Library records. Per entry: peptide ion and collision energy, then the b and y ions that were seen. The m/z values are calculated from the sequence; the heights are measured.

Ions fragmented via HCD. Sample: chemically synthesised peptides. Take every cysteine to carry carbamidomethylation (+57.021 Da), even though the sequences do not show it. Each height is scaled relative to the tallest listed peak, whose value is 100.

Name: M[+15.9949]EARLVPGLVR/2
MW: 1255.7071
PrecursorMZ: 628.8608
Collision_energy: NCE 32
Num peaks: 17
175.119 34 y1
274.187 2 y2
277.085 3 b2
348.122 2 b3
435.729 2 b8^2+
444.293 1 y4
490.822 100 y9^2+
492.271 2 b9^2+
504.223 3 b4
541.346 29 y5
555.343 5 y10^2+
640.414 10 y6
716.376 9 b6
753.498 13 y7
870.450 4 b8
983.534 7 b9
1082.603 7 b10

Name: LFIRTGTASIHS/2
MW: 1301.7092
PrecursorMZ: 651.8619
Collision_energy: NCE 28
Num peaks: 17
243.109 74 y2
261.160 5 b2
356.193 6 y3
430.753 2 b8^2+
443.225 4 y4
474.269 5 b9^2+
514.262 1 y5
530.345 3 b4
595.320 4 y11^2+
599.341 64 b11^2+
615.310 2 y6
773.379 3 y8
789.462 2 b7
860.499 6 b8
947.531 17 b9
1042.564 4 y10
1060.615 100 b10

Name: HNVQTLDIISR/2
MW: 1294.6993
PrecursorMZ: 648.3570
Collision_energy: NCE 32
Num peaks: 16
175.119 11 y1
252.109 100 b2
262.151 7 y2
351.178 27 b3
375.235 7 y3
479.236 9 b4
488.319 36 y4
580.284 4 b5
603.346 11 y5
716.430 14 y6
808.395 11 b7
817.478 30 y7
921.479 5 b8
945.536 48 y8
1044.605 75 y9
1158.648 61 y10

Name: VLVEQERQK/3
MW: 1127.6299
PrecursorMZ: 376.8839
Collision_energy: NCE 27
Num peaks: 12
147.113 4 y1
213.160 20 b2
275.171 1 y2
344.690 8 y5^2+
409.212 27 y6^2+
431.272 6 y3
458.746 100 y7^2+
515.288 57 y8^2+
560.315 9 y4
688.374 26 y5
817.416 29 y6
916.485 2 y7

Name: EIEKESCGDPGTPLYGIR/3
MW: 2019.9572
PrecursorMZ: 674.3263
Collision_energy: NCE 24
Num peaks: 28
175.119 3 y1
243.134 7 b2
345.224 6 y3
359.716 53 y6^2+
372.177 1 b3
410.240 5 y7^2+
487.277 57 y9^2+
500.271 1 b4
508.288 11 y4
524.716 4 b9^2+
544.790 1 y10^2+
573.243 2 b10^2+
601.753 4 b11^2+
621.372 6 y5
652.277 15 b12^2+
653.316 3 y12^2+
716.346 2 b6
718.425 100 y6
819.472 6 y7
825.401 2 y15^2+
876.494 9 y8
889.923 8 y16^2+
933.398 2 b8
973.547 21 y9
1048.425 44 b9
1145.595 1 y11
1202.499 3 b11
1303.547 7 b12

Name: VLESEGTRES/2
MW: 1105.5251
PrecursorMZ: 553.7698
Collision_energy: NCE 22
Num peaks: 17
213.160 58 b2
235.092 2 y2
342.202 20 b3
391.194 5 y3
429.234 4 b4
436.727 4 b8^2+
447.694 8 y8^2+
492.241 7 y4
501.249 14 b9^2+
504.236 9 y9^2+
549.263 27 y5
558.277 8 b5
678.305 13 y6
765.337 49 y7
872.447 5 b8
894.380 100 y8
1007.464 9 y9

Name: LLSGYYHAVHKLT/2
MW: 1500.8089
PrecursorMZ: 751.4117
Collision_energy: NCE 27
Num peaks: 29
227.175 23 b2
233.150 5 y2
314.207 5 b3
361.245 21 y3
371.229 2 b4
484.769 2 y8^2+
498.303 17 y4
534.292 4 b5
566.301 2 y9^2+
571.293 3 b10^2+
594.812 8 y10^2+
597.372 5 y5
635.341 86 b11^2+
638.328 44 y11^2+
668.409 11 y6
691.883 100 b12^2+
694.870 14 y12^2+
697.356 3 b6
805.468 11 y7
834.414 8 b7
905.452 7 b8
968.531 10 y8
1004.520 13 b9
1131.595 3 y9
1141.579 11 b10
1188.616 5 y10
1269.674 3 b11
1275.648 22 y11
1388.732 1 y12

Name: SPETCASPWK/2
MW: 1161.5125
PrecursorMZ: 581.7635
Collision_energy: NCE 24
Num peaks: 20
147.113 14 y1
185.092 33 b2
314.135 27 b3
333.192 7 y2
374.676 2 y6^2+
415.182 14 b4
430.245 37 y3
489.721 5 y8^2+
517.277 28 y4
538.247 100 y9^2+
575.213 6 b5
588.314 18 y5
646.250 10 b6
733.282 12 b7
748.345 36 y6
830.335 1 b8
849.392 62 y7
978.435 51 y8
1016.414 8 b9
1075.488 1 y9